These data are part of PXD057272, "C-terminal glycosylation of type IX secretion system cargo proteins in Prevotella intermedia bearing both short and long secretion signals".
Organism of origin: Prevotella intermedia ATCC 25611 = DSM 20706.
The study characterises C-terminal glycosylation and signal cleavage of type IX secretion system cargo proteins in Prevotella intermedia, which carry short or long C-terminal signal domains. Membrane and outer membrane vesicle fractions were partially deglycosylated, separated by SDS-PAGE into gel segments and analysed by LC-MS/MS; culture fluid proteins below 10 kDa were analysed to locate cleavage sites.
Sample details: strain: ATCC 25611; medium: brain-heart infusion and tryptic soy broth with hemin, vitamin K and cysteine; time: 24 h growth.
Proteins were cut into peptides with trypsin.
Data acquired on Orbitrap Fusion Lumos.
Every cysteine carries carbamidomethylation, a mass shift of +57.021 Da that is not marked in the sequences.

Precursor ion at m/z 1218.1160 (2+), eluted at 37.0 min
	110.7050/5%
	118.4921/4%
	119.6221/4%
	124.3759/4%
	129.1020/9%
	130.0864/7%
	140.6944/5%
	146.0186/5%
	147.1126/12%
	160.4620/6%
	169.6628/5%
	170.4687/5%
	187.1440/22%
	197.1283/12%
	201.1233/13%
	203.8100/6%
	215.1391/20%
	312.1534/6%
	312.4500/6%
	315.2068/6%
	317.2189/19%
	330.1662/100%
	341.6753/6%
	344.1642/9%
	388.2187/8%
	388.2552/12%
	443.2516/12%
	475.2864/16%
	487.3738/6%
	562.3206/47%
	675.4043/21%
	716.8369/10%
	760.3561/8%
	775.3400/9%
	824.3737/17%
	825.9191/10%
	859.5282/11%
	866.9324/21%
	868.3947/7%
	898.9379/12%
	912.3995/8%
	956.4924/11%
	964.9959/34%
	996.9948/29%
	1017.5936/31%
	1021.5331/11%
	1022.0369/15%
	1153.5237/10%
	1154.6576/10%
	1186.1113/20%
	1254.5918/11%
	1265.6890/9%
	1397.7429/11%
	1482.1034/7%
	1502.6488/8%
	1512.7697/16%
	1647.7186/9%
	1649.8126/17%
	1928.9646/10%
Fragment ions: none made
Candidate: no confident match